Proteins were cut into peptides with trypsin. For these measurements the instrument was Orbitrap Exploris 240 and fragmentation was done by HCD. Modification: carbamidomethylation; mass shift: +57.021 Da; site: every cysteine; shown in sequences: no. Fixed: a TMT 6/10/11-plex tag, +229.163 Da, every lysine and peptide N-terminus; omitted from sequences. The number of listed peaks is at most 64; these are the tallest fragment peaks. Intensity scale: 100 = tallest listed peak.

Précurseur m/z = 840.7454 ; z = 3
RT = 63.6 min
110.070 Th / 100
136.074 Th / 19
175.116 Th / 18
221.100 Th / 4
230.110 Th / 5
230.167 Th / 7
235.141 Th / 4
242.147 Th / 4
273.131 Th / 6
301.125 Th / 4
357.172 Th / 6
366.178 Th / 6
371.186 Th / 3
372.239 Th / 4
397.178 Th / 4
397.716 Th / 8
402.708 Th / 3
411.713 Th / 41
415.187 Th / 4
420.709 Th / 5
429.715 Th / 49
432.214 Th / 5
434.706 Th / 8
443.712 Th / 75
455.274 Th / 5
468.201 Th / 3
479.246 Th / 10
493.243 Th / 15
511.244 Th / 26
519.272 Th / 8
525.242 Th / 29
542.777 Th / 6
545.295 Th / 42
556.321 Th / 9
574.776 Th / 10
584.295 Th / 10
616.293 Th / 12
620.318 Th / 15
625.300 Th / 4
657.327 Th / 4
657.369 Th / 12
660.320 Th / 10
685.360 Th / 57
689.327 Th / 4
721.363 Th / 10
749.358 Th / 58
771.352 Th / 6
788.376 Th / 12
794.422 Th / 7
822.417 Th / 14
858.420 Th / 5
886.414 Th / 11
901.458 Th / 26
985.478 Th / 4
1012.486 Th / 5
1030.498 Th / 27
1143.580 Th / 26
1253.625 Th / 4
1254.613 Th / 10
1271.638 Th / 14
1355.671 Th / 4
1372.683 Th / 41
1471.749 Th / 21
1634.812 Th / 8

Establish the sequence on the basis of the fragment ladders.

Precursor neutral mass is 2519.214 Da (m/z 840.7454, charge state 3+).

y series, read from the C-terminus, starting from water plus a proton (19.018):
y1 175.116: +156.098 = R
y3 432.214: +257.098 = a gap that could be A + W, or C(+57.02) + P, or E + Q
y4 545.295: +113.081 = L/I
y5 660.320: +115.025 = D
y6 788.376: +128.056 = Q
y7 901.458: +113.082 = L/I
y8 1030.498: +129.040 = E
y9 1143.580: +113.082 = L/I
y10 1271.638: +128.058 = Q
y11 1372.683: +101.045 = T
y12 1471.749: +99.066 = V
y13 1634.812: +163.063 = Y
MH+ minus the last y ion: 885.41 = a gap of unknown composition

b ladder, read from the N-terminal end, beginning with a proton (1.007):
b2 372.239: +371.232 = a gap consistent with A + A, after taking off the terminal +229.16
b3 519.272: +147.033 = M(+15.99)
b4 620.318: +101.046 = T
b5 749.358: +129.040 = E
b6 886.414: +137.056 = H

These singly charged ions give only part of the sequence: <gap 371.232>M[Oxidation]TEHYVTQLELQDL<gap 257.098>R. Leu and Ile weigh the same, so both are written L.

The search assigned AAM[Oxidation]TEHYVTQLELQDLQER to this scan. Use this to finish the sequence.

- [TMT6plex]-AA: calculated 371.237, observed 371.232
- QE: calculated 257.101, observed 257.098
The peptide's calculated mass is 2519.253 Da.

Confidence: almost certain
Peak annotations:
110.070: imm. H
443.712: b6^2+
749.358: b5
685.360: b5-CH4SO
545.295: y4
1372.683: y11
525.242: b7^2+
1030.498: y8
1143.580: y9
901.458: y7
1471.749: y12
136.074: imm. Y
175.116: y1
620.318: b4
1271.638: y10
822.417: b6-CH4SO
616.293: b9-H2O^2+
788.376: y6
886.414: b6
1254.613: y10-NH3
660.320: y5
721.363: a5
574.776: b8^2+
556.321: b4-CH4SO
519.272: b3
434.706: b6-H2O^2+
1634.812: y13
230.167: whole tag
357.172: int(LQD)
771.352: y6-NH3
273.131: int(HY-CO)
432.214: y3
230.110: int(TQ)
1012.486: y8-H2O
455.274: b3-CH4SO
858.420: b13-NH3^2+
372.239: b2
689.327: b10^2+
242.147: int(QL)
301.125: int(HY)
625.300: b9^2+
1355.671: y11-NH3
985.478: b7-CH4SO
415.187: y3-NH3
1253.625: y10-H2O
371.186: int(QLE)